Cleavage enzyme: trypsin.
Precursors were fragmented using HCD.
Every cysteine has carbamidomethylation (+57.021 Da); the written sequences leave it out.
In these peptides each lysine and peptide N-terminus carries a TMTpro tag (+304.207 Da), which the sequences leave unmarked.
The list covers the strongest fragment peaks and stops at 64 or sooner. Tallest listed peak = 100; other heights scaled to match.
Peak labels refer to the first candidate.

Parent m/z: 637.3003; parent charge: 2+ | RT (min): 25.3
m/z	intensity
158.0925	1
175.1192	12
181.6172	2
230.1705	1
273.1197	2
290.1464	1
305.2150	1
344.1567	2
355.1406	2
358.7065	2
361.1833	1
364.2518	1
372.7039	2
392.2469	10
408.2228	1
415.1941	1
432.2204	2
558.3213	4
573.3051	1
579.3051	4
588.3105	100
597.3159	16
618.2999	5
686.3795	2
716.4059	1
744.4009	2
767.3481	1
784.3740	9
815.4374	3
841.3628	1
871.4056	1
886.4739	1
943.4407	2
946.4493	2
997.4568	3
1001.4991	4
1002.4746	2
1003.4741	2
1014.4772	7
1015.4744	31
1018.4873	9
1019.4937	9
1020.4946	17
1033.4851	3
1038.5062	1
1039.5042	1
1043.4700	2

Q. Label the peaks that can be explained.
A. 175.1192 (y1 +R), 290.1464 (y2 +D), 361.1833 (y3 +A), 432.2204 (y4 +A), 618.2999 (y5 +W), 392.2469 (b1 +S), 158.0925 (y1-NH3), 273.1197 (y2-NH3), 344.1567 (y3-NH3), 415.1941 (y4-NH3), 784.3740 (y7-H3PO4), 558.3213 (b3-H3PO4), 744.4009 (b4-H3PO4), 815.4374 (b5-H3PO4), 886.4739 (b6-H3PO4), 1001.4991 (b7-H3PO4), 364.2518 (a1), 588.3105 (prec-H3PO4(2+)), 305.2150 (intact tag)

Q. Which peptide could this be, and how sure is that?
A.
  SPS(+79.97)WAADR (prob. 0.95)

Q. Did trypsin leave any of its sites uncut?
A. Missed sites: 0.

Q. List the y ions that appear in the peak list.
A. y1, y2, y3, y4 and y5.

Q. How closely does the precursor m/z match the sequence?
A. Expected m/z 637.2985; deviation +2.8 ppm.

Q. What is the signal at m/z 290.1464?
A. The signal at m/z 290.1464 corresponds to y2, namely the last 2 residues (DR), charge 1+.